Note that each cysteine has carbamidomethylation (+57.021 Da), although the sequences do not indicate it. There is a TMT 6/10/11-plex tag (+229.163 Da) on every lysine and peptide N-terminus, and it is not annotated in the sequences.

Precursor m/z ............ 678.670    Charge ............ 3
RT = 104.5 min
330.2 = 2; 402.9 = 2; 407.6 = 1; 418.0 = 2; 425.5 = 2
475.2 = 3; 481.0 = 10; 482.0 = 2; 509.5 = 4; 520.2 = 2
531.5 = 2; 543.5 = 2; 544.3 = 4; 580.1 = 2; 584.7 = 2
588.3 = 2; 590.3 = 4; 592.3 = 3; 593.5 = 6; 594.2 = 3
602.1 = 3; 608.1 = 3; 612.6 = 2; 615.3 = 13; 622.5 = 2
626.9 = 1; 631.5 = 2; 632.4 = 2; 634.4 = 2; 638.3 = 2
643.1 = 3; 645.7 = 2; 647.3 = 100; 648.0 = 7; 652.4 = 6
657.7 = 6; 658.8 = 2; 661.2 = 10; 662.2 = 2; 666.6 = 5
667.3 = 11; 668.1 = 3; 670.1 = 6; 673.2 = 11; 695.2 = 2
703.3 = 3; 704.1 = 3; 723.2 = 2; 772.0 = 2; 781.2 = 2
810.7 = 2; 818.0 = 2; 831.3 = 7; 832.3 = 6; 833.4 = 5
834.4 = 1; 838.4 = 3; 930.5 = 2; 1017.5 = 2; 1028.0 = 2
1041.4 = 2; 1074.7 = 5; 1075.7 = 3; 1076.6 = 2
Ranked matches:
* CAFSHQGSVQLDVNSR 0.99
Modifications: only the fixed ones
Matched intensity: 15%
Bonds covered: 6 of 15
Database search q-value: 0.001
Precursor neutral mass: 2032.988 Da
Order taken from the database: C1-S4, H5-Q6, G7-S8, L11-D12, V13-R16
Peak annotations:
475.2,y4
481.0,b6++
661.2,y12-H2O++
667.3,a4
695.2,b4
703.3,y6
831.3,y7
930.5,y8

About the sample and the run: In terms of species, the sample is from Rattus norvegicus. Conditions of this sample: strain: Han Wistar (RjHan:WI); time: 12 weeks on diet; diet: CDAA and CSAA animals mixed in one TMT plex. Digested with trypsin. The peptide ions were fragmented by CID; the mass spectrometer was Orbitrap Fusion Lumos. Fragment masses are of low resolution, good to about 0.5 m/z.